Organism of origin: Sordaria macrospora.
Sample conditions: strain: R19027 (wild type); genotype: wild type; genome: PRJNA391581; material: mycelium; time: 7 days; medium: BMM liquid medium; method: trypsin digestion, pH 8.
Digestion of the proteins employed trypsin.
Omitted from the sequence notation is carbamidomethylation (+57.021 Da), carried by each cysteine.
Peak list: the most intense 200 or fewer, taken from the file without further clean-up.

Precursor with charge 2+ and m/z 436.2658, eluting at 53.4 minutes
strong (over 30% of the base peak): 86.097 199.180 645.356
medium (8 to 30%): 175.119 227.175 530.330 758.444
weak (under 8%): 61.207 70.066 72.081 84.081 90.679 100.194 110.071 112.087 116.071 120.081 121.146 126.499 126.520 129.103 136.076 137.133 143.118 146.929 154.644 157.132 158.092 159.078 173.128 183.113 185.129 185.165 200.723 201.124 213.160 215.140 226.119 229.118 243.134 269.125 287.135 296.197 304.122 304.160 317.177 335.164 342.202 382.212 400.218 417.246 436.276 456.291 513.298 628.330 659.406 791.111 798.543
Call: ILDLLER
Confidence: 99%
Modifications: none | Monoisotopic mass: 870.5175 Da | Mass error: -0.5 ppm | Bond coverage: 6 of 6 | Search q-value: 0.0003 | Measured neutral mass: 870.517 Da | Residues the ladder does not order: none
Peak assignments: 175.12 y1 +R, 304.16 y2 +E, 417.25 y3 +L, 530.33 y4 +L, 645.36 y5 +D, 758.44 y6 +L, 227.18 b2 +IL, 342.20 b3 +D, 158.09 y1-NH3, 287.14 y2-NH3, 400.22 y3-NH3, 513.30 y4-NH3, 628.33 y5-NH3, 199.18 a2, 201.12 internal-LD-CO, 215.14 internal-LE-CO, 229.12 internal-LD, 243.13 internal-LE, 86.10 imm(L/I), 112.09 imm(R-NH3)